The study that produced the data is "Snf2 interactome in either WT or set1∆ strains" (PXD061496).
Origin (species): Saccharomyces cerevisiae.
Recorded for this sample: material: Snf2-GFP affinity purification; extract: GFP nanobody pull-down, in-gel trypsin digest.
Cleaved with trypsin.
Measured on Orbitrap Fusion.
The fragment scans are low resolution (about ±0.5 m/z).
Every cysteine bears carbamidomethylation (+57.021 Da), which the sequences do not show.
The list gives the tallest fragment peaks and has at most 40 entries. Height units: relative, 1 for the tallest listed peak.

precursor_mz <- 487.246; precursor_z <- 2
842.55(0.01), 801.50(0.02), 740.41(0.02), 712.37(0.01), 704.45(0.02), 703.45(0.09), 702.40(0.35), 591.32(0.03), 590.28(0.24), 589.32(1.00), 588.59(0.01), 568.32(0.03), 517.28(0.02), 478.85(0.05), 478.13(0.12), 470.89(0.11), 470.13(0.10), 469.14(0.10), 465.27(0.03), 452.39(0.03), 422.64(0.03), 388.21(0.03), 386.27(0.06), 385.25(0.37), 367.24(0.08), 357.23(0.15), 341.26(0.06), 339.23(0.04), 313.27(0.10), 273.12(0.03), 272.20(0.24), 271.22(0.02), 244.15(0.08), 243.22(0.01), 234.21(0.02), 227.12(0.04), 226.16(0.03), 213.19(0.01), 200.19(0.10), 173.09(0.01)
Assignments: 234.21: y(2)+ +SK | 589.32: y(5)+ +PEE | 702.40: y(6)+ +I | 272.20: b(3)+ +N[Deamidated]GV | 385.25: b(4)+ +I | 740.41: b(7)+ +PEE | 367.24: b(4)-H2O+ | 465.27: b(5)-NH3+ | 244.15: a(3)+ | 357.23: a(4)+ | 478.13: parent-H2O++ | 386.27: b(4)+ iso1 | 590.28: y(5)+ iso1 | 703.45: y(6)+ iso1
Proposed peptides:
1. N[Deamidated]GVIPEESK 0.95
Calculated mass: 972.4764 Da | Protein: SWI/SNF global transcription activator complex subunit SWP82 (SWP82, P43554) | Location: 172-180 | Protein's organism: Saccharomyces cerevisiae | Residues the ladder does not order: N1-V3, P5-E7, S8-K9